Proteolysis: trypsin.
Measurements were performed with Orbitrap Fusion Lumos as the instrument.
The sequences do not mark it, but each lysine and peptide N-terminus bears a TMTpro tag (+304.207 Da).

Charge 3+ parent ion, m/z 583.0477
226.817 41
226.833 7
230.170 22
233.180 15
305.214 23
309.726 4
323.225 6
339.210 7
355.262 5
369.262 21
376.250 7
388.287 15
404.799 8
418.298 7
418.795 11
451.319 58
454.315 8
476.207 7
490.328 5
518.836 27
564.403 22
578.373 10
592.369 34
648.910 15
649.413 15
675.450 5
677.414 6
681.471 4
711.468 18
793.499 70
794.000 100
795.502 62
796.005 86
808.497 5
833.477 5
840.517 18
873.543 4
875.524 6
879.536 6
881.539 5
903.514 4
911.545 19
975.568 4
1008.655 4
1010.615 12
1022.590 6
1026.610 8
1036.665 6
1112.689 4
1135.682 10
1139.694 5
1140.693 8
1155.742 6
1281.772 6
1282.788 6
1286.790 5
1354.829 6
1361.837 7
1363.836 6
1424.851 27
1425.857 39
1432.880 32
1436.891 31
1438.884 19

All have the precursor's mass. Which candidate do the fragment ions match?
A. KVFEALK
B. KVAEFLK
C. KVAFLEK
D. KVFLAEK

Selected: B, KVAEFLK. Matched fragment ions of the b and y series: 9 for A, 13 for B, 8 for C and 6 for D.

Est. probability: 99%
Annotated peaks:
- whole tag, 305.214
- b1++, 369.262
- b2++, 418.795
- y1, 451.319
- b3++, 454.315
- b4++, 518.836
- y2, 564.403
- b5++, 592.369
- b6++, 648.910
- b6++ isotope, 649.413
- y3, 711.468
- y4, 840.517
- y5, 911.545
- y6, 1010.615
- b4, 1036.665